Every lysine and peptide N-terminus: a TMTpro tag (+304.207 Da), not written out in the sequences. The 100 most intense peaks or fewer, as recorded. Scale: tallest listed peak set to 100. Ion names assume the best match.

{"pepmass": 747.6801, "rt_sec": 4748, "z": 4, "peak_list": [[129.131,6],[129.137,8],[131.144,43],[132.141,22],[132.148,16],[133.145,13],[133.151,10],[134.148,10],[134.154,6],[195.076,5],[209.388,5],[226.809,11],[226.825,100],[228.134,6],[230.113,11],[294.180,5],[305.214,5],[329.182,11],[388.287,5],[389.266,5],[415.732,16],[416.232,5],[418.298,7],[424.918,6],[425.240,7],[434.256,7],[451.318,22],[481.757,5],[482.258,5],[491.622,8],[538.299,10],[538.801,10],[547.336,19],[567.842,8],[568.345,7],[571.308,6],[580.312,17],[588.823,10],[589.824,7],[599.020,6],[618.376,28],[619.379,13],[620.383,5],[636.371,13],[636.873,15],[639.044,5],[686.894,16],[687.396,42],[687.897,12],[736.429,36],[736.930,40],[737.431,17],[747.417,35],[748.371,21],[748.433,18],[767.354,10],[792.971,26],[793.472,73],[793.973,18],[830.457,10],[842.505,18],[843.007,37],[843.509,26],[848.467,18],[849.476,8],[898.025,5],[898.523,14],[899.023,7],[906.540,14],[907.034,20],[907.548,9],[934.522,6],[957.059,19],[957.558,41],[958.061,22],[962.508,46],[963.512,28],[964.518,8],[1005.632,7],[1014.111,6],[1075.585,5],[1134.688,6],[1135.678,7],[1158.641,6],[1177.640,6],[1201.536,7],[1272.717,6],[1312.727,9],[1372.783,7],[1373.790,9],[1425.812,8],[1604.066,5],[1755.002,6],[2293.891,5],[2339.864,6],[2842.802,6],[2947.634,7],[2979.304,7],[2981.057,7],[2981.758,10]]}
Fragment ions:
451.318	y1 +K
226.825	y3 3+ +AR
389.266	y4 2+ +V
1005.632	y6 +VE
567.842	y7 2+ +E
636.371	y8 2+ +H
1372.783	y9 +T
686.894	y9 2+
736.429	y10 2+ +V
792.971	y11 2+ +I
842.505	y12 2+ +V
906.540	y13 2+ +Q
957.059	y14 2+ +T
434.256	b1 +E
547.336	b2 +L
618.376	b3 +A
848.467	b5 +ET
962.508	b6 +N
1075.585	b7 +I
898.025	y13-NH3 2+
830.457	b5-H2O
228.134	int NI
230.113	int TQ
329.182	int TNI
305.214	cleaved tag
129.131	reporter ion
129.137	reporter ion
131.144	reporter ion
132.141	reporter ion
132.148	reporter ion
133.145	reporter ion
133.151	reporter ion
134.148	reporter ion
134.154	reporter ion
568.345	y7 2+ isotope
619.379	b3 isotope
620.383	b3 2nd isotope
636.873	y8 2+ isotope
736.930	y10 2+ isotope
737.431	y10 2+ 2nd isotope
849.476	b5 isotope
907.034	y13 2+ isotope
957.558	y14 2+ isotope
958.061	y14 2+ 2nd isotope
963.512	b6 isotope
964.518	b6 2nd isotope
1373.790	y9 isotope
Assignment: ELAETNITQVIVTHEVEVARK
How sure: very strong
Modified residues: only the fixed ones
Calculated mass: 2986.6948 Da
Bond coverage: 17 of 20
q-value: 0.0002
Precursor neutral mass: 2986.691 Da
Residues whose order the peaks leave open: E4-T5, V16-E17, A19-R20

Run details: Enzymatic digestion was performed using trypsin. For these measurements the instrument was Orbitrap Fusion Lumos.